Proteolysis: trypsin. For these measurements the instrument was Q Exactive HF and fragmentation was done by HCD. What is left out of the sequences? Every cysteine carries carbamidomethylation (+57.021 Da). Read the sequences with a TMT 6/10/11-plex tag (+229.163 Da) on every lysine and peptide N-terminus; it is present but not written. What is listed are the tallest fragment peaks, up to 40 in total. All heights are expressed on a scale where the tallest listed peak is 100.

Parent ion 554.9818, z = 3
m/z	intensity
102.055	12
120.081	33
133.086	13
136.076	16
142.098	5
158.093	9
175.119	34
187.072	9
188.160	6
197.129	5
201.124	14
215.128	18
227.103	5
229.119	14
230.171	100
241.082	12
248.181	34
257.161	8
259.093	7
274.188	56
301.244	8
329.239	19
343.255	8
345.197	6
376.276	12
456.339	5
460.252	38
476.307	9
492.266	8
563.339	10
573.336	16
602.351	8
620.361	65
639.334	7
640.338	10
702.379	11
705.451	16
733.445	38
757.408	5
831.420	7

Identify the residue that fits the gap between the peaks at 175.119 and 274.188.
The spacing of 99.069 matches valine (V), whose residue mass is 99.068.

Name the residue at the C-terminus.
R = arginine.

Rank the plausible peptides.
VFSGIVEEIGEVR
Confidence in the match: 0.99
Alternative assignments: none found

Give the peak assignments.
102.055: E immonium, 120.081: F immonium, 158.093: y1-17, 175.119: y1, 187.072: internal GE, 201.124: internal VE-28, 229.119: internal VE, 230.171: whole tag, 241.082: internal EE-18, 257.161: y2-17, 259.093: internal EE, 274.188: y2, 301.244: a1, 329.239: b1, 460.252: y4, 476.307: b2, 563.339: b3, 573.336: y5, 602.351: b4-18, 620.361: b4, 702.379: y6, 705.451: a5, 733.445: b5, 831.420: y7

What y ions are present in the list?
y1, y2, y4, y5, y6 and y7.

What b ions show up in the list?
b1, b2, b3, b4 and b5.

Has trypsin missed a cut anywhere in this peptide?
Missed sites: 0.